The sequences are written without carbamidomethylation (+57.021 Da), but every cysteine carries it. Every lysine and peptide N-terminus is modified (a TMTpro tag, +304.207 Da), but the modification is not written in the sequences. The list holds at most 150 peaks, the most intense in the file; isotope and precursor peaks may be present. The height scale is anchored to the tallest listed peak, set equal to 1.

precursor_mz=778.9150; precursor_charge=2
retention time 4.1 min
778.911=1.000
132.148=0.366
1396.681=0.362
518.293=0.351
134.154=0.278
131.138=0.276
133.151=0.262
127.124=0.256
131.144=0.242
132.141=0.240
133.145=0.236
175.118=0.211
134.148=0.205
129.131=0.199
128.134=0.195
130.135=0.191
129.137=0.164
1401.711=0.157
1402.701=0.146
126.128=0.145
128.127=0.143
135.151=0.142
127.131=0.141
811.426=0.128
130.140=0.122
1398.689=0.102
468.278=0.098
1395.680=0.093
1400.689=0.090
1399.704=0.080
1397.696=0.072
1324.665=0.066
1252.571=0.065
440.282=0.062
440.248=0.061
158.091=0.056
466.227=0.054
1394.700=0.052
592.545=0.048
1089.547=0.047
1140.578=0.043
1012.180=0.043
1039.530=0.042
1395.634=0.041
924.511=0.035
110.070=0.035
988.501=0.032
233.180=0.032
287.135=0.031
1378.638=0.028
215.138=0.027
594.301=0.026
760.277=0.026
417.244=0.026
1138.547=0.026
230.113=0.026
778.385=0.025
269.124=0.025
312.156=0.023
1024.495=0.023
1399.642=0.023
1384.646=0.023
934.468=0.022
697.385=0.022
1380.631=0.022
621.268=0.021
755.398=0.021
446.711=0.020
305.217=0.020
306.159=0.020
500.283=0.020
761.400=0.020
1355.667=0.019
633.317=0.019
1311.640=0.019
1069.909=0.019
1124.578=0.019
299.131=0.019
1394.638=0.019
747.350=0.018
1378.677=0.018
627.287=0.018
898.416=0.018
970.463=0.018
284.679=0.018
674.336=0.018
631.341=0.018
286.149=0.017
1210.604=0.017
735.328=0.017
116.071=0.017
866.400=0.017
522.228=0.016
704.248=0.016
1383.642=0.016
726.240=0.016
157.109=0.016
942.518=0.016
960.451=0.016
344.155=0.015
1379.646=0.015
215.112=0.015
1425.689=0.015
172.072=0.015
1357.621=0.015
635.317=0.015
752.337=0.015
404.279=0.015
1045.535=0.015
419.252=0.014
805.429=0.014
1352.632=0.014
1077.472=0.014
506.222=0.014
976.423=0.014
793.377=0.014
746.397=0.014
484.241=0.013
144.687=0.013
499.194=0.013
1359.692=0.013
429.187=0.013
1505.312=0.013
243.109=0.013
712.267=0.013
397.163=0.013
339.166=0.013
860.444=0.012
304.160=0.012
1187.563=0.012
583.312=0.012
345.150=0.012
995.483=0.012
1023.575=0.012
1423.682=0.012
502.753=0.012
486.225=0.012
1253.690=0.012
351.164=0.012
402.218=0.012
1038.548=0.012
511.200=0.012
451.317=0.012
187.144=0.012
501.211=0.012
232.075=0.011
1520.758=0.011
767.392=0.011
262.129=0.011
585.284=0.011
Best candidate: YTQNIDTLER
Posterior probability: 99%
Mods: only the fixed ones
Formula: C61[13C]7H110N16[15N]2O23
Calculated mass: 1555.8167 Da
Precursor mass error: -0.8 ppm
Explained intensity: 66%
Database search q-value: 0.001
Neutral mass: 1555.815 Da
Cleavage: one end was not made by the enzyme
Fragment assignments: y(1) = 175.12, y(2) = 304.16, y(3) = 417.24, y(4) = 518.29, y(5) = 633.32, y(6) = 746.40, y(7) = 860.44, y(8) = 988.50, y(9) = 1089.55, b(1) = 468.28, b(3) = 697.39, b(4) = 811.43, b(5) = 924.51, b(6) = 1039.53, b(7) = 1140.58, y(1)-H2O = 157.11, y(1)-NH3 = 158.09, y(2)-H2O = 286.15, y(2)-NH3 = 287.14, y(4)-H2O = 500.28, a(1) = 440.28, precursor^2 = 778.91, int TQN = 344.16, tag reporter = 126.13, tag reporter = 127.12, tag reporter = 127.13, tag reporter = 128.13, tag reporter = 128.13, tag reporter = 129.13, tag reporter = 129.14, tag reporter = 130.14, tag reporter = 130.14, tag reporter = 131.14, tag reporter = 131.14, tag reporter = 132.14, tag reporter = 132.15, tag reporter = 133.15, tag reporter = 133.15, tag reporter = 134.15, tag reporter = 134.15, tag reporter = 135.15

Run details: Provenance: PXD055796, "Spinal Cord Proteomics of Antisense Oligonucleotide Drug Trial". Origin (species): Homo sapiens. Experimental condition: run type: fraction series; material: spinal cord tissue; extract: high-pH reversed-phase peptide fraction; fraction: 54. The protease here was trypsin. These are HCD spectra acquired on Orbitrap Astral.